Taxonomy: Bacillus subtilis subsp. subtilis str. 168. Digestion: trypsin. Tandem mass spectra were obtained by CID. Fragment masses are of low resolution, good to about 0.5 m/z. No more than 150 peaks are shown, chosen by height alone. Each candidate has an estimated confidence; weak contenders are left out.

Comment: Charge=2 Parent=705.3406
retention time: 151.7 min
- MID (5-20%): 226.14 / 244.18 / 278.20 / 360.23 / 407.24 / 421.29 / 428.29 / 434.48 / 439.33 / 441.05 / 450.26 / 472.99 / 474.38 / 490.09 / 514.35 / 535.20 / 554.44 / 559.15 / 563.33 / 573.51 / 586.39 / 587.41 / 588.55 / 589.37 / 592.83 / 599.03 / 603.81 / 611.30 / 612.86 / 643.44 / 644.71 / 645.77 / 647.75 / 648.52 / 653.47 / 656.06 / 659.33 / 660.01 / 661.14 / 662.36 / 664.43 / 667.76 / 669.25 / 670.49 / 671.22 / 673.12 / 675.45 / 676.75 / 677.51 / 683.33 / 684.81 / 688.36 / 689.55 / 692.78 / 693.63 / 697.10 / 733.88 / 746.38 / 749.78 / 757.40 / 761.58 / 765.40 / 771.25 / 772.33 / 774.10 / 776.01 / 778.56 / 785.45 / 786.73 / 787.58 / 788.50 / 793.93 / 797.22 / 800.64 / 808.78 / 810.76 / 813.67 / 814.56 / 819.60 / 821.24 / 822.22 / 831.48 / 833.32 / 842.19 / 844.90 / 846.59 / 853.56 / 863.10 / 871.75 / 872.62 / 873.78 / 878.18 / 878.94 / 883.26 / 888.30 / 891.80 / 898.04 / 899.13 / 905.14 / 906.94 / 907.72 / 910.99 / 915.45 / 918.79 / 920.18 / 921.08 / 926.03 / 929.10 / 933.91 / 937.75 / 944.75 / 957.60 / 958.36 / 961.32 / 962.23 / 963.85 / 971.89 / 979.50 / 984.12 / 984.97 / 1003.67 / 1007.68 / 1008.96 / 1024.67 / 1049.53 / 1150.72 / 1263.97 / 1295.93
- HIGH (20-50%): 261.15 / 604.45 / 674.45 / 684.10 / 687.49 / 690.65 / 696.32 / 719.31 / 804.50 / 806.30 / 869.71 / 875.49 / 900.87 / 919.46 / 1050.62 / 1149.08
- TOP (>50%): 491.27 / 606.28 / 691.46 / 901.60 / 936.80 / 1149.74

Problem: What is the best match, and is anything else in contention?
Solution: (carb)-AYEQALSLMVNQ
Confidence: strong, 85%

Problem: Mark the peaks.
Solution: {"606.28": "b5+", "691.46": "y6+", "491.27": "y4+", "1149.74": "b10+", "719.31": "b6+", "604.45": "y5+", "1050.62": "b9+", "806.30": "b7+", "919.46": "b8+", "804.50": "y7+", "261.15": "y2+", "696.32": "precursor-H2O++", "875.49": "y8+", "360.23": "y3+", "1003.67": "y9+", "788.50": "b7-H2O+", "535.20": "b4+", "407.24": "b3+", "589.37": "b5-NH3+", "1150.72": "b10+ 13C", "278.20": "b2+"}

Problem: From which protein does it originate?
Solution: PTS system oligo-beta-mannoside-specific EIIB component (gmuB, O05505), residues 92 to 103.

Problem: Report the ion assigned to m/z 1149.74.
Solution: The peak at m/z 1149.74 is the ion b10+, which here means the first 10 residues (AYEQALSLMV), charge 1+.

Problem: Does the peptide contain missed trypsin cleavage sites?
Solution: Missed cleavages: none.